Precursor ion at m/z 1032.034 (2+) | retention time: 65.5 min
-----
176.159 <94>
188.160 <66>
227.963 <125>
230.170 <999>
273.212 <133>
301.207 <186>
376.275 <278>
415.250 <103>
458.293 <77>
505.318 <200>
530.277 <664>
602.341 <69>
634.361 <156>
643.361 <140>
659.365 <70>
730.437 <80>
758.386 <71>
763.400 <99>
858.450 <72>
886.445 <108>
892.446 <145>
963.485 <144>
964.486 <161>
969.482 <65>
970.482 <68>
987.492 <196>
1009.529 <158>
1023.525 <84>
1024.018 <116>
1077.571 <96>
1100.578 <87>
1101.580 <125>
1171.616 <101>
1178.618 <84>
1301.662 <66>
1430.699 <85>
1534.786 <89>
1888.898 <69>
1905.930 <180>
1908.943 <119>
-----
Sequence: [TMT6plex]-ANDLS[Formyl]QTLAEEEEK[TMT6plex], high
Modified residues: a TMT 6/10/11-plex tag on the N-terminus, formylation on S5 and a TMT 6/10/11-plex tag on K14 | Elemental formula: C81[13C]8H145N19[15N]2O34 | Theoretical neutral mass: 2062.0472 Da | Observed mass: 2062.053 Da | Order not shown by the fragments: none
Fragment annotation:
y1	376.28
y2	505.32
y3	634.36
y4	763.40
y5	892.45
y6	963.49
b1	301.21
b2	415.25
b3	530.28
b4	643.36
b5	758.39
b6	886.45
b7	987.49
b8	1100.58
b9	1171.62
b7-H2O	969.48
a1	273.21
a6	858.45
parent-NH3(2+)	1023.53
cleaved tag	230.17
y6 M+1	964.49
b7-H2O M+1	970.48
parent-NH3(2+) M+1	1024.02

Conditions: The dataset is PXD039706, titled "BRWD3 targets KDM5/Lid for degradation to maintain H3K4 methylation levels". The sample under study is from Drosophila melanogaster. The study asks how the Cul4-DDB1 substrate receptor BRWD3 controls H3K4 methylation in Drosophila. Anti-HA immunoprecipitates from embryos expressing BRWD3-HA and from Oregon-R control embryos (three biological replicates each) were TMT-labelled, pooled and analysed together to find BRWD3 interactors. Sample details: material: embryos; time: 18-24 h after egg laying; extract: anti-HA immunoprecipitation; mixed conditions: BRWD3-HA IP and Oregon-R control IP, 3 replicates each. The proteins had been digested by trypsin. Measured on Orbitrap Fusion (HCD).